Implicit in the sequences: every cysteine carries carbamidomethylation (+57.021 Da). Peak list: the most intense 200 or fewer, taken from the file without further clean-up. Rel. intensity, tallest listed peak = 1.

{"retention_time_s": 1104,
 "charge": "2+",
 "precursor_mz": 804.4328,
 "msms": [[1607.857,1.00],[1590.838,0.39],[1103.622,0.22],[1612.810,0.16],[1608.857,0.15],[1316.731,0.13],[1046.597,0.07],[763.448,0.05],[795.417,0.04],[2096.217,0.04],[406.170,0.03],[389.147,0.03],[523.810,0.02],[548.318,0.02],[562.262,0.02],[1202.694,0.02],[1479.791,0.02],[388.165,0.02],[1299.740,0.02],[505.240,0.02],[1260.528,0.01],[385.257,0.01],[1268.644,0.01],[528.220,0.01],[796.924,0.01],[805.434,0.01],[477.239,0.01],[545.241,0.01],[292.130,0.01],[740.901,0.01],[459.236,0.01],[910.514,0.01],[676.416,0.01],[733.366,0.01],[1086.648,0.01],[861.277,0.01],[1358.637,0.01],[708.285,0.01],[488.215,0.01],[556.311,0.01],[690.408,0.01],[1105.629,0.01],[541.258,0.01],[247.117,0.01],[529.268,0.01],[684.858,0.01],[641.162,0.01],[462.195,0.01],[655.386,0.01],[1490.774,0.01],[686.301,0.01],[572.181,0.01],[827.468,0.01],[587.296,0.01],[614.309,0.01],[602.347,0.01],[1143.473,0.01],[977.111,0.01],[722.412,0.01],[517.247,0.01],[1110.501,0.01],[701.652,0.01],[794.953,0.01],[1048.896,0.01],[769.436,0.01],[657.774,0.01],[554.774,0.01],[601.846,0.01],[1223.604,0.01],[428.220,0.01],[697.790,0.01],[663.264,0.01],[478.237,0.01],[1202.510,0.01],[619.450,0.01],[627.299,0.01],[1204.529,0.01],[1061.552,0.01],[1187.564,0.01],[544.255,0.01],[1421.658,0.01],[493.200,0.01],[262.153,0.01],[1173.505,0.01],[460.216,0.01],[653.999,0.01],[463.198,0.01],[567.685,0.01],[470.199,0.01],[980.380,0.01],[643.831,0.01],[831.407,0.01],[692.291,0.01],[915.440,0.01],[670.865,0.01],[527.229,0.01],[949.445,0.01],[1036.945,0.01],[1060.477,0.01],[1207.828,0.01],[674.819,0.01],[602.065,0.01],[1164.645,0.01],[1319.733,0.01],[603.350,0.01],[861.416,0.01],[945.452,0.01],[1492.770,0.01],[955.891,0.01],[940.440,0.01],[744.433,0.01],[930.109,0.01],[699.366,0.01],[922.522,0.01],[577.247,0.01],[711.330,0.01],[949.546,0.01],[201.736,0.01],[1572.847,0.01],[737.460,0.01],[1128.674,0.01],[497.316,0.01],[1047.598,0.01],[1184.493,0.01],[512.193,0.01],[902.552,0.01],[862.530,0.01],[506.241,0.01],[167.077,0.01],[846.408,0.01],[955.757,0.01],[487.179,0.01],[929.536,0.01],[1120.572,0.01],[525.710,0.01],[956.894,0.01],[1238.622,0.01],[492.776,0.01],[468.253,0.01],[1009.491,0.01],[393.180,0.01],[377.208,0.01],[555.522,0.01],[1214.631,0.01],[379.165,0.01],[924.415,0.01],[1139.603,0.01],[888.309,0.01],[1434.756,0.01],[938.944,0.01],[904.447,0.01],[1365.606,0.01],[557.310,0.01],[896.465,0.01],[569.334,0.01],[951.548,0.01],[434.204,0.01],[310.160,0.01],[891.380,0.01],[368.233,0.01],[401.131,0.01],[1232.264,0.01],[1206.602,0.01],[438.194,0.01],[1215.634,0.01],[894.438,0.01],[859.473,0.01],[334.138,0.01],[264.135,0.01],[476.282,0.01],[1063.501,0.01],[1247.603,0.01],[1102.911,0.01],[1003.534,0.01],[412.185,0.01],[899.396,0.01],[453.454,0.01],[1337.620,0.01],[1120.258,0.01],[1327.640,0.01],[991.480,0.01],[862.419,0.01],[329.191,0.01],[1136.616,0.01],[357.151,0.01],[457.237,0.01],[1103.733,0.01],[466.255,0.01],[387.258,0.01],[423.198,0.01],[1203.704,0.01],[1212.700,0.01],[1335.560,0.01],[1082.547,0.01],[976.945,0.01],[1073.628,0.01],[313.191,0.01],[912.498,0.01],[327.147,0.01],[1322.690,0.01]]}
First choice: QYNVGPSVSKYPLR (confident, 99%)
Monoisotopic mass: 1606.8467 Da
Bonds covered: 10 of 13
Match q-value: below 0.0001
Source protein: Fibronectin (FN1, P02751)
Order taken from the database: S7-V8, P12-R14
Peak assignments: 1607.857 (parent) | 1103.622 (y10) | 1608.857 (parent+i) | 1316.731 (y12) | 1046.597 (y9) | 763.448 (y6) | 795.417 (parent-H2O^2) | 406.170 (b3) | 389.147 (b3-NH3) | 523.810 (y9^2) | 548.318 (y4) | 562.262 (b5) | 1202.694 (y11) | 1479.791 (y13) | 388.165 (b3-H2O) | 505.240 (b4) | 385.257 (y3) | 545.241 (b5-NH3) | 292.130 (b2) | 676.416 (y5) | 488.215 (b4-NH3) | 602.347 (y11^2+i) | 601.846 (y11^2) | 1223.604 (b11) | 544.255 (b5-H2O) | 949.546 (y8) | 1047.598 (y9+i) | 506.241 (b4+i) | 434.204 (internal-YNVG) | 368.233 (y3-NH3) | 264.135 (a2) | 1203.704 (y11+i)

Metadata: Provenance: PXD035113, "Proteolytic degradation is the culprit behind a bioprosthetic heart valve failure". In terms of species, the sample is from Homo sapiens. Protein cleavage by trypsin. Acquisition instrument: maXis.